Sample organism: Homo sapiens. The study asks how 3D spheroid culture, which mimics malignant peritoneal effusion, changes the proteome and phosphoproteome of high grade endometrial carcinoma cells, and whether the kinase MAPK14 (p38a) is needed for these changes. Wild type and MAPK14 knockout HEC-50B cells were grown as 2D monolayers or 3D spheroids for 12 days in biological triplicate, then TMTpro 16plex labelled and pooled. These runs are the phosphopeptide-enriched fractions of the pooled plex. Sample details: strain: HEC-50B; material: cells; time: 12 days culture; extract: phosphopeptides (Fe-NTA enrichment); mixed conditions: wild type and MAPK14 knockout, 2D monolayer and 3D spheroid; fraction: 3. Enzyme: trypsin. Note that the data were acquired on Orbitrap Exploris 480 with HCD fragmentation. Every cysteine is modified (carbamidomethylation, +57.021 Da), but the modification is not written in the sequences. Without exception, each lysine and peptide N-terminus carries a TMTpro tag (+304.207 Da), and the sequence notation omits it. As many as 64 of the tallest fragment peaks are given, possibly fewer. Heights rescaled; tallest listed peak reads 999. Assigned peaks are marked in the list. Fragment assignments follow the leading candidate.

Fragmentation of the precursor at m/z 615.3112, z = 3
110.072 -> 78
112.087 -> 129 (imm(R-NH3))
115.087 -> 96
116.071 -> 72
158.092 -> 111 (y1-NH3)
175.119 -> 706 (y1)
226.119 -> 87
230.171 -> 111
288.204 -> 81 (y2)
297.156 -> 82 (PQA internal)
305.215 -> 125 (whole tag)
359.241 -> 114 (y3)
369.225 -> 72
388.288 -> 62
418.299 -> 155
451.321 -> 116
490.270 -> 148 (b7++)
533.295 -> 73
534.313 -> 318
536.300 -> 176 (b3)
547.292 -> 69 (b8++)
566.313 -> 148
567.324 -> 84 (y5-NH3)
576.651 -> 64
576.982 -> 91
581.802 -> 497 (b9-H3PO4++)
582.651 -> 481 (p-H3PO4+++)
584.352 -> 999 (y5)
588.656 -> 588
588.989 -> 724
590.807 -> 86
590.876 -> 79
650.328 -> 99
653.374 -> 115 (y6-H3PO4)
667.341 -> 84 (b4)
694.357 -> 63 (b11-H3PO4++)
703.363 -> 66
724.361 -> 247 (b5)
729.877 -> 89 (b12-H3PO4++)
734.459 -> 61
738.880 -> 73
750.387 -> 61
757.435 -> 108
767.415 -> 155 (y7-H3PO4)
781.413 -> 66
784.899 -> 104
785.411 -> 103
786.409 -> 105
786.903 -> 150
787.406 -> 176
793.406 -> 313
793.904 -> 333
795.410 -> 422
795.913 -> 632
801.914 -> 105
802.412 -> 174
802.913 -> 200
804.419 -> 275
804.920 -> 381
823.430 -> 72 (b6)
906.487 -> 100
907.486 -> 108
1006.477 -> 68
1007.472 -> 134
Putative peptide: GSSMGVRNS[Phospho]PQALR
Match probability: 99%
Modified residues: phosphorylation on S9 | Chemical formula: C66[13C]7H128N23[15N]2O26PS | Monoisotopic mass: 1842.9096 Da | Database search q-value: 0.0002 | Species: Homo sapiens | Order taken from the database: G1-S3, P10-Q11